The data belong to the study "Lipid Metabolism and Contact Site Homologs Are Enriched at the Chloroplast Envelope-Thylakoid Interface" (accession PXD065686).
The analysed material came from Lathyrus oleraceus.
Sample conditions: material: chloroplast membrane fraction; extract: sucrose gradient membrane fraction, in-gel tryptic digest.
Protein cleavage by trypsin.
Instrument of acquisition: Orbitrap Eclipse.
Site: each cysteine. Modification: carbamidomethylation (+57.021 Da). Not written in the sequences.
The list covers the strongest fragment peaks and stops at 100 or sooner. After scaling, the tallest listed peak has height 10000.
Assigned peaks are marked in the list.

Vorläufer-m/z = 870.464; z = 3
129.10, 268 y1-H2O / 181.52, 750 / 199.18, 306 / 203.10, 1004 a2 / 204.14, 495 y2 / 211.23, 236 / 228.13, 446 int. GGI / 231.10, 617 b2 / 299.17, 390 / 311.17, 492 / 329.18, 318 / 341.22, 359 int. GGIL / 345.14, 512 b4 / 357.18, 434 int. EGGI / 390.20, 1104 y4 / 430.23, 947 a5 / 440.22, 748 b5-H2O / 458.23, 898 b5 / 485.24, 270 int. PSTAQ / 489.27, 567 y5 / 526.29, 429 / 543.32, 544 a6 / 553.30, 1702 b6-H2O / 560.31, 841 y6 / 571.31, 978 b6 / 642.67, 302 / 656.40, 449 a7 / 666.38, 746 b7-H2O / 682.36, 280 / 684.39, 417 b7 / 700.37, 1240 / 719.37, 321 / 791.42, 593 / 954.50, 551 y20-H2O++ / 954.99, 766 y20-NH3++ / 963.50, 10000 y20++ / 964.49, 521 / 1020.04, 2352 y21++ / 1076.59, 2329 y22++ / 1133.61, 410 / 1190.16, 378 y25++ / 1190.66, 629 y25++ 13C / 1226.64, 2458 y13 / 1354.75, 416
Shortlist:
1. TEGGILLPSTAQSKPQGGEVVAVGEGK	90%
Modified residues: none
Elemental formula: C112H189N31O40
Monoisotopic mass: 2608.3708 Da
Explained intensity: 83%
Cleavages seen: 10 of 26
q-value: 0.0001
Protein match: 20 kDa chaperonin, chloroplastic (KIW84_013778, A0A9D5GY82)
Location: 81-107
Taxon: Pisum sativum
Observed mass: 2608.370 Da